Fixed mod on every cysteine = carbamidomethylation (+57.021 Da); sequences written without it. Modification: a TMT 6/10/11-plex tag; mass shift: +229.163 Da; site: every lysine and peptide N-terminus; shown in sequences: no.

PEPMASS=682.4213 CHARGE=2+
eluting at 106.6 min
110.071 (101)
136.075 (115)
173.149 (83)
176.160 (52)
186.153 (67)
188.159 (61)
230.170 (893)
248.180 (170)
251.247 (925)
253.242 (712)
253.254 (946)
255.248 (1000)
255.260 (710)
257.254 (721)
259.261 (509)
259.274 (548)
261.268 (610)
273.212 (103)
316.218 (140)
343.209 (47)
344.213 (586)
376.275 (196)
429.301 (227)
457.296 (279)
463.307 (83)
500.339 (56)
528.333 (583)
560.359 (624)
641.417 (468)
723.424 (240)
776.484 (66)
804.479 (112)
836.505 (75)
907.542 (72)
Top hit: NIALYPSK
Estimated probability: 99%
Modifications: only the fixed ones | Elemental formula: C58[13C]8H108N12[15N]2O16 | Intensity explained: 40% | Bonds covered: 7 of 7 | Observed mass: 1362.828 Da | Order not shown by the fragments: none
Ions assigned:
136.075 → immonium Y
230.170 → whole tag
316.218 → a1
344.213 → b1
376.275 → y1
429.301 → a2
457.296 → b2
463.307 → y2
500.339 → a3
528.333 → b3
560.359 → y3
641.417 → b4
723.424 → y4
776.484 → a5
804.479 → b5
836.505 → y5
907.542 → y6

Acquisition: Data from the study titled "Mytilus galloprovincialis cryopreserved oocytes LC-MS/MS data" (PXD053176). Taxonomy: Mytilus galloprovincialis. The sample: material: oocytes; multiplexed conditions: seawater control, DMSO 1.5 M, ethylene glycol 1.5 M, each cryoprotectant with flash freezing or monitored slow freezing; fraction: 7. The proteins had been digested by trypsin. What were the spectra measured on? LTQ Orbitrap Elite.